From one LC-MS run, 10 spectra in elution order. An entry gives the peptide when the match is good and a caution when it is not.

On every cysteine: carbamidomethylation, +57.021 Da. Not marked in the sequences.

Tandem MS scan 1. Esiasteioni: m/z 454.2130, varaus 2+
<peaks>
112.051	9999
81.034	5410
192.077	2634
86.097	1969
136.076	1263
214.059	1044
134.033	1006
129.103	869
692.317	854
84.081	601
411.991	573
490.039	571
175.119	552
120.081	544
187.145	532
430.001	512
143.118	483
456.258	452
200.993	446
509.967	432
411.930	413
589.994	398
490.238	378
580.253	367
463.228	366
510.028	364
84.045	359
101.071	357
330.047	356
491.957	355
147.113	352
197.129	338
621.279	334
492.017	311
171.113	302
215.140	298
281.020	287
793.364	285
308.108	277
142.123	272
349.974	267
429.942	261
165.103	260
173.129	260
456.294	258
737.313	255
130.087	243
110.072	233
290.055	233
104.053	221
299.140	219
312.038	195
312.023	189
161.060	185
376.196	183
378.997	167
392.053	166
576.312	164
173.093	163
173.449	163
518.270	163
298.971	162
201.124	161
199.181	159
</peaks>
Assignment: unassigned
Precursor neutral mass: 906.411 Da

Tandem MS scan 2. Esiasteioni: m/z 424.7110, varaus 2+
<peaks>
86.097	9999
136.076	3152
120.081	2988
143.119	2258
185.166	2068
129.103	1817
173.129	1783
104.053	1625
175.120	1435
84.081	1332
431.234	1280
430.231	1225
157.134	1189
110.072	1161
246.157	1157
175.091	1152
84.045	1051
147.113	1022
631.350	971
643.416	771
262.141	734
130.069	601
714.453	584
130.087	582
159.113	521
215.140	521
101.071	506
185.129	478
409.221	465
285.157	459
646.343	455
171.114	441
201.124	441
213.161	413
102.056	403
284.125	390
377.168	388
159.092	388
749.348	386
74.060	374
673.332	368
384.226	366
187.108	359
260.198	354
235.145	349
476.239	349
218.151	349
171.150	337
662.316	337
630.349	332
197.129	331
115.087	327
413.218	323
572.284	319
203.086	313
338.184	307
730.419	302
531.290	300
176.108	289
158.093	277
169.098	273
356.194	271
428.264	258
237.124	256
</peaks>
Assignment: VSWVDDK 90%
Chemical formula: C38H57N9O13
Precursor neutral mass: 847.407 Da
Assignments: y1-H2O 129.103, imm K-NH3 84.081, y1 147.113, y2 262.141, y1-NH3 130.087, a2 159.113, y3 377.168, imm W 159.092, y6 749.348, b2 187.108, y4 476.239, y5 662.316, b2-H2O 169.098

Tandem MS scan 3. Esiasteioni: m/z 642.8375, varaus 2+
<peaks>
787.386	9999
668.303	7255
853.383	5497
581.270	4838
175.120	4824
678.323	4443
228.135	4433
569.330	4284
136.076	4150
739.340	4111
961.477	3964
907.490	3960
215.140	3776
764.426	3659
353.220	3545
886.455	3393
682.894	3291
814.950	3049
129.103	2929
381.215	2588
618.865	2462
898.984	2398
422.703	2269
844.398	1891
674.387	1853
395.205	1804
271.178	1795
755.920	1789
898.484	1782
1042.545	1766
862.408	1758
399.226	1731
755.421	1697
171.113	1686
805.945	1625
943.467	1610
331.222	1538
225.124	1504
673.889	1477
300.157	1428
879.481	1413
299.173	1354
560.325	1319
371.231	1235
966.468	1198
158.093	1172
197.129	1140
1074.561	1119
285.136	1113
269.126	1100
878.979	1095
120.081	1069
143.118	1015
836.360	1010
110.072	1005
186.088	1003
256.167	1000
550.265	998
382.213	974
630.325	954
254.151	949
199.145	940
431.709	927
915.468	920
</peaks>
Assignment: ELGVVPAEDVEK 85%
Chemical formula: C56H93N13O21
Precursor neutral mass: 1283.660 Da
Assignments: y7 787.386, a2 215.140, y8 886.455, y1-H2O 129.103, b4-H2O 381.215, y10 1042.545, b4 399.226, b2-H2O 225.124, b3 300.157, a4 371.231

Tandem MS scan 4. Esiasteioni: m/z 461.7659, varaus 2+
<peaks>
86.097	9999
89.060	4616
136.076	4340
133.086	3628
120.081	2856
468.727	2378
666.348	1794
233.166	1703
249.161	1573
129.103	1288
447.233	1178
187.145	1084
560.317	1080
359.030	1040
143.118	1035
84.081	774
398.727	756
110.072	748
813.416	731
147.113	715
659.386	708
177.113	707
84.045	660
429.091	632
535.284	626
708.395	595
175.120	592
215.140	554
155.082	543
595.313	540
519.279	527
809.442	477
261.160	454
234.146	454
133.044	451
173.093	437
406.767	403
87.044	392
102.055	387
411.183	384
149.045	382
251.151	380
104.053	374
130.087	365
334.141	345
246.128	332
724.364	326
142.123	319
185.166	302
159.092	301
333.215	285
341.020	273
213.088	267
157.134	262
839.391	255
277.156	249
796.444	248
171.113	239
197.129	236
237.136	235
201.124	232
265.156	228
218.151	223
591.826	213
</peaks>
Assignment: ITIYDVAK 85%
Chemical formula: C43H71N9O13
Precursor neutral mass: 921.517 Da
Assignments: imm L/I 86.097, imm Y 136.076, y1-H2O 129.103, a2 187.145, imm K-NH3 84.081, y1 147.113, y6 708.395, b2 215.140, y5 595.313, y7 809.442, y1-NH3 130.087, b2-H2O 197.129, y2-NH3 201.124, y2 218.151
Probably mixed in: EALCIHVLGGTGR, 3+, precursor 461.58. Ions: y1 175.120, y5 447.233, y6 560.317, y7 659.386, y8 796.444

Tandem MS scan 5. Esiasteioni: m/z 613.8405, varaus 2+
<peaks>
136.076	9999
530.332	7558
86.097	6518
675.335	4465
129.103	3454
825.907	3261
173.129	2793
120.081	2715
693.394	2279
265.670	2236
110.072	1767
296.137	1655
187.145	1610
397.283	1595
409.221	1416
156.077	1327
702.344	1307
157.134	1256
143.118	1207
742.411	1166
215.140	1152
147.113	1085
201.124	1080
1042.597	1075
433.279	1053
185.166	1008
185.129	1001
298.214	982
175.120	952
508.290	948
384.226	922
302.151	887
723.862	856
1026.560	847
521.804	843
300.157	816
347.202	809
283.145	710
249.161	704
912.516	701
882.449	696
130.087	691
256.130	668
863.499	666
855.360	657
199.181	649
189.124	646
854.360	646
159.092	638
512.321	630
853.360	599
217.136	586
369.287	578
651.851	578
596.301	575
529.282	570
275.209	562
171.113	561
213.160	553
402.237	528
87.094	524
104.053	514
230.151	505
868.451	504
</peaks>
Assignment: SINGLEPELVR 55%
Precursor neutral mass: 1225.666 Da
Assignments: imm L/I 86.097, a2 173.129, y6 742.411, b2 201.124, y1 175.120, y9 1026.560, y8 912.516, b6-H2O 596.301

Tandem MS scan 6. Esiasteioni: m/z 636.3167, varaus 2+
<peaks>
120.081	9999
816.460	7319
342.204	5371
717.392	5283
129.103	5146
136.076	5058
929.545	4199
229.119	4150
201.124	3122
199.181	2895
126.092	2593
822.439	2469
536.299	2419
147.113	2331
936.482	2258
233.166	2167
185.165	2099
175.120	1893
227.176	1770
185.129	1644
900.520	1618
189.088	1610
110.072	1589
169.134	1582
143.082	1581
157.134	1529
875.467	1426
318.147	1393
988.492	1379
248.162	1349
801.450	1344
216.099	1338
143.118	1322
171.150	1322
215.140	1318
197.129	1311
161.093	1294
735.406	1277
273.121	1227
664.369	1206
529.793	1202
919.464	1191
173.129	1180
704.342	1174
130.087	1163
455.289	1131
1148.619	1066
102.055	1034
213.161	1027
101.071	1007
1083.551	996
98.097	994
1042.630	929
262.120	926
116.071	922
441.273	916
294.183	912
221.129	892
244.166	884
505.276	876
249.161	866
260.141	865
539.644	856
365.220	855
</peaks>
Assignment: none found
Precursor neutral mass: 1270.619 Da
Seems to contain ions of: IDILVNNAGITK, 2+, precursor 635.87. Ions: y1 147.113, b2 229.119, y2 248.162, b3 342.204, b4 455.289, y7 717.392, y8 816.460, y9 929.545, y10 1042.630

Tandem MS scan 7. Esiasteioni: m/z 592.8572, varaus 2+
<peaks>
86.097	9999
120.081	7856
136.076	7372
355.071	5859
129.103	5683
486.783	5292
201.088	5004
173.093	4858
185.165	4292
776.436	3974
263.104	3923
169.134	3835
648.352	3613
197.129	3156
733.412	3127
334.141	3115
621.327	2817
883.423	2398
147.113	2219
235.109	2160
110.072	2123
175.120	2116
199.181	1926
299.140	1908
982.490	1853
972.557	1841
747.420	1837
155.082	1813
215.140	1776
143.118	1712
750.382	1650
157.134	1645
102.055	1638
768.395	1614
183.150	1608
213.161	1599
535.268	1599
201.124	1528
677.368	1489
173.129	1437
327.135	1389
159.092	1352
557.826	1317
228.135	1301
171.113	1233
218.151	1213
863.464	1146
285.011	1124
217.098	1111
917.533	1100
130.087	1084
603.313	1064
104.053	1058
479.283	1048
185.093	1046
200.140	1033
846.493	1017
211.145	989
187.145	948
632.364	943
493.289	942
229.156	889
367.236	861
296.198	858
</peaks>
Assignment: VIPVVASVAMAK 90%
Chemical formula: C54H97N13O14S
Precursor neutral mass: 1183.700 Da
Assignments: imm L/I 86.097, y1-H2O 129.103, y10++ 486.783, a2 185.165, y8 776.436, y1 147.113, y10 972.557, b2 213.161, y2-NH3 201.124, y7 677.368, y2 218.151, y1-NH3 130.087, imm M 104.053, y2-H2O 200.140, int. PVVA 367.236, int. PVV 296.198

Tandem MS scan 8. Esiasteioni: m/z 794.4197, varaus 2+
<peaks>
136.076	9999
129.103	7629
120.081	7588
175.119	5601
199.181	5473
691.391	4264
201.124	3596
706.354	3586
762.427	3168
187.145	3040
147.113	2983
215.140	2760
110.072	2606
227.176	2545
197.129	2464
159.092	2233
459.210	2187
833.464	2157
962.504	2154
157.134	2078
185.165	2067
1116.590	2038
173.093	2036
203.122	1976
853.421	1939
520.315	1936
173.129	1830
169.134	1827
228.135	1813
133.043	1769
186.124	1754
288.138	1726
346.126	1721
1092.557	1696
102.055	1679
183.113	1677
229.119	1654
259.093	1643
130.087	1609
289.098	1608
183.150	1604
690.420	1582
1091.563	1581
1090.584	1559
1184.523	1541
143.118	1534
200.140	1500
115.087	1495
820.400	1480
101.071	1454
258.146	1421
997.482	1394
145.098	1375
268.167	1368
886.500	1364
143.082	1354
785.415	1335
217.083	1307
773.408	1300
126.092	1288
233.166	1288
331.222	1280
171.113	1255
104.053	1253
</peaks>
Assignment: not identified
Precursor neutral mass: 1586.825 Da

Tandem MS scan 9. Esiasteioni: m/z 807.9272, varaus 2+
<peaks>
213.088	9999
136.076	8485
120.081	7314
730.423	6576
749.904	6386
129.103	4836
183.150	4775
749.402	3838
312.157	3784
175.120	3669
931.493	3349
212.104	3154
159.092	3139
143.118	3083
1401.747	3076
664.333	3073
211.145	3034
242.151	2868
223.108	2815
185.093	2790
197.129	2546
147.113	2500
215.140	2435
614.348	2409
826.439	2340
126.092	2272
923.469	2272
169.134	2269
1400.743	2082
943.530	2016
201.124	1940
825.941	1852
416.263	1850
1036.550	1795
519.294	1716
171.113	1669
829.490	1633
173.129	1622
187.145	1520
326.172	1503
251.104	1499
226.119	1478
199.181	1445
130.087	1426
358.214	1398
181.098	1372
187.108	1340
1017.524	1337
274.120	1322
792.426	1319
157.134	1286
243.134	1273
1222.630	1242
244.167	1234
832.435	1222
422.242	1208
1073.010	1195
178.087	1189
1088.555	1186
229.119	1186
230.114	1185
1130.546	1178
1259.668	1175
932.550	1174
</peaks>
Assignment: unknown
Precursor neutral mass: 1613.840 Da

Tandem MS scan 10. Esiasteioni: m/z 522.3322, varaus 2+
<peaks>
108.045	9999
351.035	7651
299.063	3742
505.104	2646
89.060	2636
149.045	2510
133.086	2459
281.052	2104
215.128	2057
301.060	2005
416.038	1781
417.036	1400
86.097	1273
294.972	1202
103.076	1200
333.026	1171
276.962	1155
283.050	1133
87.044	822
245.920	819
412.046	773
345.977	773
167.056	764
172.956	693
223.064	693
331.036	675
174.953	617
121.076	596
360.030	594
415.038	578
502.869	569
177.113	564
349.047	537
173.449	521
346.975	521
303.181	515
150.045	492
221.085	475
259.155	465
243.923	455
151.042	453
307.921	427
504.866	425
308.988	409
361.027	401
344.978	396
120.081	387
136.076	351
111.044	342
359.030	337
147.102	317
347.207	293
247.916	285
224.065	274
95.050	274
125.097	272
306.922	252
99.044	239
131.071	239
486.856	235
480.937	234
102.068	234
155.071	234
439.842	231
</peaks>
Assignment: unknown
Precursor neutral mass: 1042.650 Da

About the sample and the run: The sample: organism: mouse cecal microbiota; treatment: 100% U-13C glucose labelling; medium: deoxygenated M9 medium with 0.3 g/L sodium thioglycolate; setting: anaerobic incubation. Digestion enzyme: trypsin. Run on Orbitrap Fusion Lumos, fragmented with HCD.